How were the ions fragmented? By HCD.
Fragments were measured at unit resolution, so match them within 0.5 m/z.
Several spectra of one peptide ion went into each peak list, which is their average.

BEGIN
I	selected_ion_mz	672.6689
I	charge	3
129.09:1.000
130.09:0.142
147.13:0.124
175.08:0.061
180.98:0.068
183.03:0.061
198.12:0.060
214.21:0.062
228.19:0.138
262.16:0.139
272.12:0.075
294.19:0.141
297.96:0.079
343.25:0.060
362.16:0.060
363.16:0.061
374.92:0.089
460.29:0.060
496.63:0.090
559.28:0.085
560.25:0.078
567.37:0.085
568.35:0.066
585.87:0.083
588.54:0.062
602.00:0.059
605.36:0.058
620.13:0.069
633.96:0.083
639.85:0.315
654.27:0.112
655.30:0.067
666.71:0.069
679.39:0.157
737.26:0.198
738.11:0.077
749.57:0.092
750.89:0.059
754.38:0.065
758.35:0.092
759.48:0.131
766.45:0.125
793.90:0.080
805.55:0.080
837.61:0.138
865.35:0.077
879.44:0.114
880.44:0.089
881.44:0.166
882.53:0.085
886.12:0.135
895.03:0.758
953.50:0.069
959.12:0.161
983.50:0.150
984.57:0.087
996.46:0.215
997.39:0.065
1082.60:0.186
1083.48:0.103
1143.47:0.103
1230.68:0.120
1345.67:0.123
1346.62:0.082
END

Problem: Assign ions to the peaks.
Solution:
y(1)-H2O 129.09
y(16)++ 895.03
y(17)+++ 639.85
y(9) 996.46
y(13)++ 737.26
y(8) 881.44
y(17)++ 959.12
y(6) 679.39
y(2) 294.19
y(15)++ 837.61
b(2) 228.19
y(16)-H2O++ 886.12
y(7) 766.45
y(1) 147.13
y(12) 1345.67
y(11) 1230.68
y(10) 1143.47
y(8) 13C 882.53
y(12) 13C 1346.62
b(15)++ 805.55
y(14)++ 793.90
b(5)++ 272.12
p-H2O+++ 666.71
y(9) 13C 997.39
b(3) 343.25

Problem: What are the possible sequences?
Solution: VKDSLKDSFDDSSANLFK
Certainty: firm, 99%

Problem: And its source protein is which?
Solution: PTS system mannitol-specific EIICBA component (mtlA, P00550), residues 478 to 495.

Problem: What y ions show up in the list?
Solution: y1, y2, y6, y7, y8, y9, y10, y11, y12, y13, y14, y15, y16 and y17.

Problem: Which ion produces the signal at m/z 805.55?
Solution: The peak at m/z 805.55 is assigned to b(15)++, which represents the first 15 residues (VKDSLKDSFDDSSAN), charge 2+.